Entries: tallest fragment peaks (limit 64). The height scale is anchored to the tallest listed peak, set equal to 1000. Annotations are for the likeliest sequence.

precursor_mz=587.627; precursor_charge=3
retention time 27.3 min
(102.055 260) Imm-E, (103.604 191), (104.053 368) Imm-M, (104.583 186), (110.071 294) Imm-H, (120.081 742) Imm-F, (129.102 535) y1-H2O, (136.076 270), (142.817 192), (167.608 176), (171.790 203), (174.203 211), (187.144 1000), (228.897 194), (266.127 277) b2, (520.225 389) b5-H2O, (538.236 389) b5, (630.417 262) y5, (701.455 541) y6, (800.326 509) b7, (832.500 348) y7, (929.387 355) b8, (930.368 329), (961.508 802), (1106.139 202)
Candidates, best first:
* HQNASFDEMAEIIKK (probable)
Modified residues: none
Molecular formula: C76H121N21O25S
Calculated monoisotopic mass: 1759.8563 Da
Share of listed intensity explained: 57%
Bonds covered: 6 of 14
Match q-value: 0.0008
Taxon: Eubacterium maltosivorans
Neutral mass: 1759.859 Da
Order not fixed by the main ion series: H1-Q2, N3-S5, F6-D7, E11-K15

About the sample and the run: The sample comes from Eubacterium maltosivorans. Proteolysis: trypsin. Setup: Orbitrap Exploris 480, HCD.